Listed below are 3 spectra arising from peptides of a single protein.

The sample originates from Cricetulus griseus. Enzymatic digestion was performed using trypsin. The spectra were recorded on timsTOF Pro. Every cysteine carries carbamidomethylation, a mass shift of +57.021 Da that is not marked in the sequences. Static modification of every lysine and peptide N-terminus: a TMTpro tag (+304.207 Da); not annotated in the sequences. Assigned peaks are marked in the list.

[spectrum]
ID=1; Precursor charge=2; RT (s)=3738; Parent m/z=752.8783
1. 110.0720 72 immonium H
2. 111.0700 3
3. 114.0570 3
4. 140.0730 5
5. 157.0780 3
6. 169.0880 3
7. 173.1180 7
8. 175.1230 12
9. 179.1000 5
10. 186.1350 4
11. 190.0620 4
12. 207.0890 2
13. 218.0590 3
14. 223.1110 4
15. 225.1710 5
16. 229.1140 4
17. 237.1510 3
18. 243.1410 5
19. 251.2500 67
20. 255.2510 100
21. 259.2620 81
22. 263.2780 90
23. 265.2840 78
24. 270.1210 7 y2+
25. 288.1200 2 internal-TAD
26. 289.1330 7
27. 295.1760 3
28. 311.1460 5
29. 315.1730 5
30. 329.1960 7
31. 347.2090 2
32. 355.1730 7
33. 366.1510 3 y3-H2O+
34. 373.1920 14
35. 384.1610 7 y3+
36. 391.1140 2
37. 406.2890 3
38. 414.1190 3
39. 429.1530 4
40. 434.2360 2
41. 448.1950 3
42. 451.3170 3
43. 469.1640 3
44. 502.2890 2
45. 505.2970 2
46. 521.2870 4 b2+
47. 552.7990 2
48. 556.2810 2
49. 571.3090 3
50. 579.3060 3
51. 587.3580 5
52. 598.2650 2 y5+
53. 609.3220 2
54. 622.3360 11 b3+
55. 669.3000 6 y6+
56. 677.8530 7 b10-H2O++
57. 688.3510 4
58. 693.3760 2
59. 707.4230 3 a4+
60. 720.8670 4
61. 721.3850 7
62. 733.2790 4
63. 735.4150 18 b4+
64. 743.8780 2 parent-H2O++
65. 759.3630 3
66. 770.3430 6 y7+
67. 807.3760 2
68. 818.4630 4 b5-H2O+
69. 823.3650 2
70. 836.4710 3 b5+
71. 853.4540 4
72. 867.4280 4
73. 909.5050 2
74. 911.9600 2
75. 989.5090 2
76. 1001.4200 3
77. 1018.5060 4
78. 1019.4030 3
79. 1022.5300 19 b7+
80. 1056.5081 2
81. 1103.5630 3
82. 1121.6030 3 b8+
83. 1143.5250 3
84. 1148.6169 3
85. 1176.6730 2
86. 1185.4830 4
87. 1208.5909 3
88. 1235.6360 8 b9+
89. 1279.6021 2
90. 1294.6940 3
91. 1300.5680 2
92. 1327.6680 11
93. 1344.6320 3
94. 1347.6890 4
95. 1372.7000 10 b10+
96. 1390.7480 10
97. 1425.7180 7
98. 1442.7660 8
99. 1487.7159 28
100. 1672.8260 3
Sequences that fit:
1) SETITADVNHN, probability 0.99

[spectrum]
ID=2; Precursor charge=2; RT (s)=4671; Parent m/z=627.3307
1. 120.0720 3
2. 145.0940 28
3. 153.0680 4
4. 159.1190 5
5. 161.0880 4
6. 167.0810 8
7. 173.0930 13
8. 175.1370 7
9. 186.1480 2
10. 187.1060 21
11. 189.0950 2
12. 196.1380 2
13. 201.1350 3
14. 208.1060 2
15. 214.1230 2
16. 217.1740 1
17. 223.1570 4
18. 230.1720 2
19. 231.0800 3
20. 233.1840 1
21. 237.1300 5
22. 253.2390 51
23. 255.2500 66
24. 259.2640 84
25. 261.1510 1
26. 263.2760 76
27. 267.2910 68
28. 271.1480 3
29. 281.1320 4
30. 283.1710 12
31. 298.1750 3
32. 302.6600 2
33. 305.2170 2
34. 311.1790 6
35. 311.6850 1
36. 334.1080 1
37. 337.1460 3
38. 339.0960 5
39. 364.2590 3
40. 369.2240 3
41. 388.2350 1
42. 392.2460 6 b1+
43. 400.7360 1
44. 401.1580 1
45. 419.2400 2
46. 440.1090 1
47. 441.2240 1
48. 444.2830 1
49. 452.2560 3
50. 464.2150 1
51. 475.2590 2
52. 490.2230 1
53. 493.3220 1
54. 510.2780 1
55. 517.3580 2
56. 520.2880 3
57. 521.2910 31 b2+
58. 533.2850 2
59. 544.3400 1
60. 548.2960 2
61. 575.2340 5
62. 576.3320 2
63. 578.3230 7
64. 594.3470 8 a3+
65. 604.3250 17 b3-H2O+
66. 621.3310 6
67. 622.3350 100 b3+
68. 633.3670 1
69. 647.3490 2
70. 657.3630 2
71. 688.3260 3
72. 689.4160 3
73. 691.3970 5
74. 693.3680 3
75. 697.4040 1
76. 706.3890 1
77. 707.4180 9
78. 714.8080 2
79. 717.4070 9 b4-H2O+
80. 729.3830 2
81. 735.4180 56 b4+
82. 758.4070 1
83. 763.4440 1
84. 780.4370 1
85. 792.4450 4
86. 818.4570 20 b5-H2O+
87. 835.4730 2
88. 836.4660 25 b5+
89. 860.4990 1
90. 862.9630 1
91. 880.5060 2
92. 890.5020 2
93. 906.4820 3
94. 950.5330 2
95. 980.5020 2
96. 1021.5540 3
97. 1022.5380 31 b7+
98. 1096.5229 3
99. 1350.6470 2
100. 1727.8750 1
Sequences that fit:
1) SETITADVN, probability 0.95

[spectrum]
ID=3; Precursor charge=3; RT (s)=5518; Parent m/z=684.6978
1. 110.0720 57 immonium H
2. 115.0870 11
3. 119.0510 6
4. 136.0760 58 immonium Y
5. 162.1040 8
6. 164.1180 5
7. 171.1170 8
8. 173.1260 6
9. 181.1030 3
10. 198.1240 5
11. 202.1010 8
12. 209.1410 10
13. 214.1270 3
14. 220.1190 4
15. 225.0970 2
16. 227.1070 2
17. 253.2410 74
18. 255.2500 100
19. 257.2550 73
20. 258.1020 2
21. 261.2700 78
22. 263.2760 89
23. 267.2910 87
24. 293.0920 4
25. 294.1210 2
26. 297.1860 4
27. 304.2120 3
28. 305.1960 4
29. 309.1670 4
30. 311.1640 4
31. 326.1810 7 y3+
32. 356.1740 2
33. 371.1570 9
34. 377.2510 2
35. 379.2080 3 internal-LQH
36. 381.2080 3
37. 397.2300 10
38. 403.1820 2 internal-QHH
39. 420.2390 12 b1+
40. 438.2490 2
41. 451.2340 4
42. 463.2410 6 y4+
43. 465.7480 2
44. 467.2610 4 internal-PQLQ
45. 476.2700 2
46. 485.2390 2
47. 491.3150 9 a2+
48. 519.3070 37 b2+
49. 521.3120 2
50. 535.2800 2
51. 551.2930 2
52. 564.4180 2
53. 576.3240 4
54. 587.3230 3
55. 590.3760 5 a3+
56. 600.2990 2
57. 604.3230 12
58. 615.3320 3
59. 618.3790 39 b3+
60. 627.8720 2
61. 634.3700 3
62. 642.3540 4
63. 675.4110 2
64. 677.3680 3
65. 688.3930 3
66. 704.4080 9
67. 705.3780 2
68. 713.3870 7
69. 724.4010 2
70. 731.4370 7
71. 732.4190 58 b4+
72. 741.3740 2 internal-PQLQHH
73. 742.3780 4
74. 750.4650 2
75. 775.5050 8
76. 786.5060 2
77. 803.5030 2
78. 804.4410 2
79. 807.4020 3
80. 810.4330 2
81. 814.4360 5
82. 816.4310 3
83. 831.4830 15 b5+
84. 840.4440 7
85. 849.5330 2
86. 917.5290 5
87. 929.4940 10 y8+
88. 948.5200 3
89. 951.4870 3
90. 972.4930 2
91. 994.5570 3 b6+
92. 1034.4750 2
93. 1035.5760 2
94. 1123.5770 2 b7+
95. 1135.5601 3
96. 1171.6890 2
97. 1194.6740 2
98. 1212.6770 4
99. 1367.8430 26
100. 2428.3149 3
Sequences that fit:
1) DVVNVYEPQLQHHVA, probability 0.98

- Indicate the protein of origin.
  UDP-N-acetylhexosamine pyrophosphorylase (Uap1, A0A9J7G2E2).

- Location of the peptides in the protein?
  DVVNVYEPQLQHHVA (385-399), SETITADVN (505-513), SETITADVNHN (505-515).

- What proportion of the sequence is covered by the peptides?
  26 out of 567 residues (5%).